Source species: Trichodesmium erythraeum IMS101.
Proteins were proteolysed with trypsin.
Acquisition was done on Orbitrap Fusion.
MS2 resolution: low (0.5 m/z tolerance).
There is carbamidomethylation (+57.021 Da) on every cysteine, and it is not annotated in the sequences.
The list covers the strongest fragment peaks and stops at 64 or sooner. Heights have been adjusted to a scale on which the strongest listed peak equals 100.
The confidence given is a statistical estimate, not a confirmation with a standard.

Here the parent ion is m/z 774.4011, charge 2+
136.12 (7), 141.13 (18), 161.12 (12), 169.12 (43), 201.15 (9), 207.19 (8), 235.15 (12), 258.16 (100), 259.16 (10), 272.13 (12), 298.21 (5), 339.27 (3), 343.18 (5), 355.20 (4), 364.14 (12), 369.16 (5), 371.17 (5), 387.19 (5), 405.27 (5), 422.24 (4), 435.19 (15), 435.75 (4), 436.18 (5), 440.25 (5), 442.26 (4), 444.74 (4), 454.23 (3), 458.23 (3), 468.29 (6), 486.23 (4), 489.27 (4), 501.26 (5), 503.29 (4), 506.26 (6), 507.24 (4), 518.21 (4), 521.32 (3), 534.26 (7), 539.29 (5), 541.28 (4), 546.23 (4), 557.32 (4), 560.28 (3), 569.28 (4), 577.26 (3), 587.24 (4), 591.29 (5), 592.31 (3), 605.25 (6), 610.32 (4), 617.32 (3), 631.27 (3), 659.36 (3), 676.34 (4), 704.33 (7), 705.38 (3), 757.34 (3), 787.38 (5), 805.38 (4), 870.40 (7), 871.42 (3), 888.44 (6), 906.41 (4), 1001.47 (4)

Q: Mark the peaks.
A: {"161.12": "y2+ +AA", "258.16": "y3+ +P", "387.19": "y4+ +E", "458.23": "y5+ +A", "235.15": "b2+ +YA", "364.14": "b3+ +E", "435.19": "b4+ +A", "534.26": "b5+ +V", "591.29": "b6+ +G", "704.33": "b7+ +L", "805.38": "b8+ +T", "906.41": "b9+ +T", "369.16": "y4-H2O+", "440.25": "y5-H2O+", "787.38": "b8-H2O+", "888.44": "b9-H2O+", "1001.47": "b10-H2O+", "207.19": "a2+", "506.26": "a5+", "676.34": "a7+", "705.38": "b7+ isotope"}

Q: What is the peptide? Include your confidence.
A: YAEAVGLTTLAAEPAA (0.99)